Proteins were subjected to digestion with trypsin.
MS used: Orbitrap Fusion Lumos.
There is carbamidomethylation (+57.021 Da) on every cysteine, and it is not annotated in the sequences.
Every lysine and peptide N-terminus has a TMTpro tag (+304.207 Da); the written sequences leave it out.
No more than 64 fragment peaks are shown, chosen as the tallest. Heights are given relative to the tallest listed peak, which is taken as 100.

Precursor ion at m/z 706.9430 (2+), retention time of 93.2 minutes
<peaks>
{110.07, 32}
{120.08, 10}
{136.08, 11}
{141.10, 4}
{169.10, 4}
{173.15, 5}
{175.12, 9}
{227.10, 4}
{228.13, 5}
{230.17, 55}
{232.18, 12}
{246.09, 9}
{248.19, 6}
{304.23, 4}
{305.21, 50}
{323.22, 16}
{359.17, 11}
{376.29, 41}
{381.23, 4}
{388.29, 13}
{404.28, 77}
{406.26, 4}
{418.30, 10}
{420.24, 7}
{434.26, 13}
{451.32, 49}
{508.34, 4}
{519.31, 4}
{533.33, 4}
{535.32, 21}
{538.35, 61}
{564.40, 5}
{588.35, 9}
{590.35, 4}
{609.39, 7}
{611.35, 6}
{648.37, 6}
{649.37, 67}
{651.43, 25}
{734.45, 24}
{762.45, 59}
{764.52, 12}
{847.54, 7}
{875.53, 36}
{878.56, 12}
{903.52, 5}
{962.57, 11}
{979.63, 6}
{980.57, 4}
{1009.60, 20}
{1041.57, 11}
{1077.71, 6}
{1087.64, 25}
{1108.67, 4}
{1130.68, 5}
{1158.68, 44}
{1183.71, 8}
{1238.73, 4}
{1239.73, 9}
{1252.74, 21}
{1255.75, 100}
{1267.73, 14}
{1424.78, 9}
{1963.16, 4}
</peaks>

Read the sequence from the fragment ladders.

For the precursor at m/z 706.9430 in charge state 2+, the neutral mass is 1411.871 Da.

y series, read from the C-terminus, beginning at water plus a proton (19.018):
y1 451.32: +432.30 = K(+304.21)
y2 538.35: +87.03 = S
y3 651.43: +113.08 = L/I
y4 764.52: +113.09 = L/I
y5 878.56: +114.04 = N
y6 1009.60: +131.04 = M
From the end of the y ladder to the whole peptide (MH+): 403.28 = V with the terminal +304.21

Reading the b ions from the N-terminus, with a proton (1.007) as the start:
b1 404.28: +403.27 = V with the terminal +304.21
b2 535.32: +131.04 = M
b3 649.37: +114.05 = N
b4 762.45: +113.08 = L/I
b5 875.53: +113.08 = L/I
b6 962.57: +87.04 = S
Last b ion to whole peptide (MH+, less water): 432.30 = K(+304.21)

The peptide VMNLISK is the match, with a theoretical mass of 1411.872 Da. The steps do not tell L from I, so the letters chosen there are not shown by the ladders.

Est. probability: 99%
Peak labels: 404.28 = b1; 649.37 = b3; 538.35 = y2; 762.45 = b4; 305.21 = cleaved tag; 451.32 = y1; 376.29 = a1; 875.53 = b5; 651.43 = y3; 734.45 = a4; 535.32 = b2; 1009.60 = y6; 764.52 = y4; 878.56 = y5; 359.17 = int(MNL); 962.57 = b6; 246.09 = int(MN); 847.54 = a5; 228.13 = int(NL)